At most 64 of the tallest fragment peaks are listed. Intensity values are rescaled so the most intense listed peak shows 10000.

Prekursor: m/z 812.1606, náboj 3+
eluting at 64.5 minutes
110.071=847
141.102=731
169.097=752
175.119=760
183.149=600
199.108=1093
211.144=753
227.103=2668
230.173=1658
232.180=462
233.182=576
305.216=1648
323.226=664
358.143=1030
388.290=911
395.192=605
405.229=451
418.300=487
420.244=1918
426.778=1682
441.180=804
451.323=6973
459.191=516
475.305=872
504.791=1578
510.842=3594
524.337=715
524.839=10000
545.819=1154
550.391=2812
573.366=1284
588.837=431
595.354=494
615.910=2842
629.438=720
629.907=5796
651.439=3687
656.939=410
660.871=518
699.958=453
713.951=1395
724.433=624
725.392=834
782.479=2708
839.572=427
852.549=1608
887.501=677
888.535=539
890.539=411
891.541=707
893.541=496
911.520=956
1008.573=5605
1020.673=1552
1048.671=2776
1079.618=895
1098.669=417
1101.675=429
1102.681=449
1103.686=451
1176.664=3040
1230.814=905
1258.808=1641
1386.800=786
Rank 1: [TMTpro]-DK[TMTpro]PVPLPAPEMTVK[TMTpro]
Confidence: 99%
PTMs: a TMTpro tag on the N-terminus, a TMTpro tag on K2 and a TMTpro tag on K14 | Bonds covered: 13 of 13 | Neutral mass: 2433.460 Da | Order not fixed by the main ion series: none
What each peak is: 524.839 b4^2; 451.323 y1; 629.907 b6^2; 1008.573 y6; 651.439 y3; 1176.664 y8; 550.391 y2; 1048.671 b4; 782.479 y4; 227.103 internal PE; 420.244 b1; 426.778 b2^2; 305.216 cleaved tag; 1258.808 b6; 852.549 b2; 504.791 y6^2; 1020.673 a4; 713.951 b8^2; 573.366 b5^2; 199.108 internal PE-CO; 358.143 internal PEM; 911.520 y5; 1230.814 a6; 1079.618 y7; 475.305 b3^2; 1386.800 y10; 211.144 internal PL; 169.097 internal PA; 141.102 internal PA-CO; 629.438 internal K[TMTpro]PV; 395.192 internal PAPE; 183.149 internal PL-CO; 459.191 internal PEMT; 588.837 y8^2

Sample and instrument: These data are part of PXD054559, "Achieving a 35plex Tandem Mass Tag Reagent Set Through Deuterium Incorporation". Species of origin: Homo sapiens. The sample: material: cells. Cleaved with trypsin. Dissociation method: HCD.